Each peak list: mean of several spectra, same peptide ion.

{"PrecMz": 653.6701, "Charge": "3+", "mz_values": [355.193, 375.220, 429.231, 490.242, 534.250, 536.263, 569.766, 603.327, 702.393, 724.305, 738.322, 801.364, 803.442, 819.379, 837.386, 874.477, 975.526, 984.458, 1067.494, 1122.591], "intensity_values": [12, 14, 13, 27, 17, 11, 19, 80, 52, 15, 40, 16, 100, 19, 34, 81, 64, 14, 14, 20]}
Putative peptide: IASTYSDVFTATVLDVEK, 0.99
Modifications: none
Chemical formula: C88H139N19O31
Theoretical neutral mass: 1957.9884 Da
Share of listed intensity explained: 90%
Bond coverage: 10 of 17
Order not shown by the fragments: I1-Y5, S6-D7, V16-K18
Ion assignments:
355.19 b4-H2O
375.22 y3
429.23 y8-NH3++
490.24 y4
536.26 b5
603.33 y5
702.39 y6
738.32 b7
803.44 y7
819.38 b8-H2O
837.39 b8
874.48 y8
975.53 y9
984.46 b9
1067.49 b10-H2O
1122.59 y10

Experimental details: Sample species: Zea mays. The spectra were recorded with CID fragmentation.